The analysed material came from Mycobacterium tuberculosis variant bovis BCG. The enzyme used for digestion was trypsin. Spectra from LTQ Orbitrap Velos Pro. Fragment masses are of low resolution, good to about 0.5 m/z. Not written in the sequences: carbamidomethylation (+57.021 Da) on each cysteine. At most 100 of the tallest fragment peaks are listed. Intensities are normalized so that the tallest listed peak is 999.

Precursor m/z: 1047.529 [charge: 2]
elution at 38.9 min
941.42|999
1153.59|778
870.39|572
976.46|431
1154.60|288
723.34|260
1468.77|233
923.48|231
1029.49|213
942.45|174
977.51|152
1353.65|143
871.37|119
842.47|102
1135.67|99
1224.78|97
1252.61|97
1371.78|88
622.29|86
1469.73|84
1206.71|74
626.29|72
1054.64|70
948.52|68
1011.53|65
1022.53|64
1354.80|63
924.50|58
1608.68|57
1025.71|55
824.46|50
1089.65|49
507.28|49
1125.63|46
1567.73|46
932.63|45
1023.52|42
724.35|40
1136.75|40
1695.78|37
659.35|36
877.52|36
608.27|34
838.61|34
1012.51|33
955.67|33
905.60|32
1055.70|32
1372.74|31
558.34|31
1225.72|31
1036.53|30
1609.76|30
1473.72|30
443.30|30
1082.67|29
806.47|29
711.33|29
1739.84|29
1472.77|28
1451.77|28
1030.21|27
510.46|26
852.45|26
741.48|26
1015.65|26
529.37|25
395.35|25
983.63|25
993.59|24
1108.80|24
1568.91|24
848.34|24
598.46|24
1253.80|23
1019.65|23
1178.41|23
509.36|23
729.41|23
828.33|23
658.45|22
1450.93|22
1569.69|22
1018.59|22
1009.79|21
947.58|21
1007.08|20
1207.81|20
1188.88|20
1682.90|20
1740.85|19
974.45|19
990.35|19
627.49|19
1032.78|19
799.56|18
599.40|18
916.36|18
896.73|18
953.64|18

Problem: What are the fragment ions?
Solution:
507.28: y4
622.29: y5 +D
870.39: y7 +FT
941.42: y8 +A
1153.59: y10 +IV
1252.61: y11 +V
1353.65: y12 +T
1468.77: y13 +D
1567.73: y14 +V
1739.84: y16 +GD
626.29: b7
741.48: b8 +D
842.47: b9 +T
1054.64: b11 +VI
1224.78: b13 +VA
1371.78: b14 +F
1472.77: b15 +T
852.45: y7-H2O
1022.53: y9-H2O
1451.77: y13-NH3
509.36: b6-H2O
608.27: b7-H2O
824.46: b9-H2O
923.48: b10-H2O
1036.53: b11-H2O
1135.67: b12-H2O
1206.71: b13-H2O
598.46: a7
1125.63: a12
723.34: y6 or b8-H2O
627.49: b7 isotope
871.37: y7 isotope
942.45: y8 isotope
1055.70: b11 isotope
1136.75: b12-H2O isotope
1154.60: y10 isotope
1207.81: b13-H2O isotope
1225.72: b13 isotope
1253.80: y11 isotope
1354.80: y12 isotope
1372.74: b14 isotope
1469.73: y13 isotope
1473.72: b15 isotope
1568.91: y14 isotope
1740.85: y16 isotope

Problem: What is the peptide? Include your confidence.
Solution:
- LVAAGDVDTVIVAFTDM[+15.9949]QGR - 0.99

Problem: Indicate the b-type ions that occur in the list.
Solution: b7, b8, b9, b11, b13, b14 and b15.

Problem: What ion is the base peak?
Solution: For m/z 941.42, the assignment is y8: the last 8 residues (AFTDMQGR), charge 1+.

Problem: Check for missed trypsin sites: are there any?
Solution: Missed sites: 0.